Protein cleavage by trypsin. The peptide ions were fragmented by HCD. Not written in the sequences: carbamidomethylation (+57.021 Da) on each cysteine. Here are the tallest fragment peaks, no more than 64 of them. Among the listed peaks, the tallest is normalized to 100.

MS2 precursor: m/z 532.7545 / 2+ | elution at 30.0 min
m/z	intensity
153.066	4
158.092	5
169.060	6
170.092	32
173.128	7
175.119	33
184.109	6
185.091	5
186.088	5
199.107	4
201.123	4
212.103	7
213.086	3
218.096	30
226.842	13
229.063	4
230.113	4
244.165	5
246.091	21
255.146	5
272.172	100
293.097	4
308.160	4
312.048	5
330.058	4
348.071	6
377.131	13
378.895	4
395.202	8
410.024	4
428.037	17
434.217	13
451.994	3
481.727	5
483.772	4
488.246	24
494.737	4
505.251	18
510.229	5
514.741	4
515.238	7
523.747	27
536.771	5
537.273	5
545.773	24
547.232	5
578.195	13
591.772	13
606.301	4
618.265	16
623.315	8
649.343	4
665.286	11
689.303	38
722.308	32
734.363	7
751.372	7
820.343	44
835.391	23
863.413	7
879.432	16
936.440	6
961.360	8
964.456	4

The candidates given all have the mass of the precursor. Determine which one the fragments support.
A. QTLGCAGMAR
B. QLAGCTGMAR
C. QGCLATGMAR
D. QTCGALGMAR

Selected: A, QTLGCAGMAR. Compare the matched b and y ions: 8 for A, 3 for B, 6 for C and 5 for D.

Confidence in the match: 0.99
Ion assignments:
158.092  y1-NH3
175.119  y1
212.103  b2-H2O
213.086  b2-NH3
230.113  b2
434.217  y4
505.251  y5
523.747  parent-H2O++
665.286  y6
722.308  y7
835.391  y8
936.440  y9